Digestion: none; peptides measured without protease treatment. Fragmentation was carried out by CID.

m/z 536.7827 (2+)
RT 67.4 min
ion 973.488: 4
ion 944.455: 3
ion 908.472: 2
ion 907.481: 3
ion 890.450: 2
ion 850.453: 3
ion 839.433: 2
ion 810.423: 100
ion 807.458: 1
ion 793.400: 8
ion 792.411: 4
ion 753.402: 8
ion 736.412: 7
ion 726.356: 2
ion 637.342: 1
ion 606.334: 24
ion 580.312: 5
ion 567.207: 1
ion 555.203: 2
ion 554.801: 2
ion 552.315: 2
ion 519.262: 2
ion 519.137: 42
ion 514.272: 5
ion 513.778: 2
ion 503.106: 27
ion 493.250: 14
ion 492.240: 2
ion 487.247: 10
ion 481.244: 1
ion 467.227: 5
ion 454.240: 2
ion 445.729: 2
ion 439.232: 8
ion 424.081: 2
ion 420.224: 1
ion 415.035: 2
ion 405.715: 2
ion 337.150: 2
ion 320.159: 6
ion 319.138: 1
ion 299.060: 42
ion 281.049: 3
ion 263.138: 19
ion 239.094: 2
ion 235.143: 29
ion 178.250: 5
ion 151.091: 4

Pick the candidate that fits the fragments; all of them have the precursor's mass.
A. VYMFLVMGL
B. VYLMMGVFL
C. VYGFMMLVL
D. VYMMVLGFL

C, peptide VYGFMMLVL. Matched fragment ions of the b and y series: 5 for A, 3 for B, 7 for C and 3 for D.

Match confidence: high, 99%
Annotated peaks:
| m/z | ion |
|---|---|
| 810.423 | y7 |
| 235.143 | a2 |
| 606.334 | y5 |
| 263.138 | b2 |
| 753.402 | y6 |
| 439.232 | a4 |
| 320.159 | b3 |
| 467.227 | b4 |
| 973.488 | y8 |